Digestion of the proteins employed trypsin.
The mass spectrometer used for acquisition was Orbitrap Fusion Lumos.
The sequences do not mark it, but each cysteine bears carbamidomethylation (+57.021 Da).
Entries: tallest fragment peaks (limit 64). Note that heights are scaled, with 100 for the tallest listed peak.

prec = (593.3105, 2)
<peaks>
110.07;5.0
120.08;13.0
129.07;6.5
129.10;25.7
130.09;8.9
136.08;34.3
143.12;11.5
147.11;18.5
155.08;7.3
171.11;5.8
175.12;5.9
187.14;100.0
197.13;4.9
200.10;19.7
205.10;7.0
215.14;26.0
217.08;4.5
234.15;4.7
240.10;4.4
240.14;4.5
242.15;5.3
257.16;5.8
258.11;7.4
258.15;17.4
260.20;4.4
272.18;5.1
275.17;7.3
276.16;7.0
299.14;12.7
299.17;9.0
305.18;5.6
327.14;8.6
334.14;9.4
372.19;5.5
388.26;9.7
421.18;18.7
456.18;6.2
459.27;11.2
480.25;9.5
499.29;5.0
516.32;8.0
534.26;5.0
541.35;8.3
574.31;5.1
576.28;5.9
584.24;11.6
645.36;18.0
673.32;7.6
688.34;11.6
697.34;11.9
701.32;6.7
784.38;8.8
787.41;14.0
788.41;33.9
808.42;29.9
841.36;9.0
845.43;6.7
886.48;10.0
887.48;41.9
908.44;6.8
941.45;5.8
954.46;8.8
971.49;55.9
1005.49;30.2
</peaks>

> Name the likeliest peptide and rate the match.
TLYYEQIQK 99%

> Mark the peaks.
129.10 is y1-H2O | 130.09 is y1-NH3 | 136.08 is Imm-Y | 147.11 is y1 | 187.14 is a2 | 197.13 is b2-H2O | 215.14 is b2 | 240.10 is int. EQ-H2O | 242.15 is int. QI | 257.16 is y2-H2O | 258.11 is int. EQ | 258.15 is y2-NH3 | 275.17 is y2 | 299.14 is int. YY-CO | 327.14 is int. YY | 388.26 is y3 | 421.18 is int. YEQ | 456.18 is int. YYE | 499.29 is y4-NH3 | 516.32 is y4 | 534.26 is int. YEQI | 584.24 is int. YYEQ | 645.36 is y5 | 808.42 is y6 | 954.46 is y7-NH3 | 971.49 is y7
Likely interfering peptide: GAAVVVNDLGGGR, 2+, precursor 592.82. Ions: 129.07 is b2 | 175.12 is y1 | 200.10 is b3 | 299.17 is b4 | 459.27 is y5 | 688.34 is y7 | 787.41 is y8 | 886.48 is y9